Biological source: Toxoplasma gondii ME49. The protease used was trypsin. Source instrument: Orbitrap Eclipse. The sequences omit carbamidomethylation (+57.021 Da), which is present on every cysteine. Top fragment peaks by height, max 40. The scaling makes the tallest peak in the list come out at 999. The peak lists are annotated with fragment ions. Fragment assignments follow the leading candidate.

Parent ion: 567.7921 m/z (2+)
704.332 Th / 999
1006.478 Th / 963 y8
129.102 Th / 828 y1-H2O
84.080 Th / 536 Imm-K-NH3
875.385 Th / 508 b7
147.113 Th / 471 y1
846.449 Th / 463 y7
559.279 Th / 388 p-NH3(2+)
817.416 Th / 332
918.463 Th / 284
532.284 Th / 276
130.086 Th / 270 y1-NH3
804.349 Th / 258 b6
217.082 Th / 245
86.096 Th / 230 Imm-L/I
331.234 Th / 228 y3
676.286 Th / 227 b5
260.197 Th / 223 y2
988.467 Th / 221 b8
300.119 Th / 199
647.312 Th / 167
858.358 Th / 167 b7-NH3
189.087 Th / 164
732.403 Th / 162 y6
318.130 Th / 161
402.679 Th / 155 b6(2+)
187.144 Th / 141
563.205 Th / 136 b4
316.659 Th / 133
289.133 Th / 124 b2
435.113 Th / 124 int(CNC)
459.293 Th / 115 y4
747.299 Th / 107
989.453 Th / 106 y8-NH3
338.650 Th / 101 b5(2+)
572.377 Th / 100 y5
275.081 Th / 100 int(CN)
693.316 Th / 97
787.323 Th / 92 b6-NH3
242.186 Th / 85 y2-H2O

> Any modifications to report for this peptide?
No modifications to list.

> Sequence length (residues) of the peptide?
Residues: 9.

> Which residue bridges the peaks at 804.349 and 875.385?
The residue matching the gap of 71.036 is alanine (A), residue mass 71.037.

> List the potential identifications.
KCNCLQALK
Certainty: 0.99

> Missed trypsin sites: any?
1, after K1.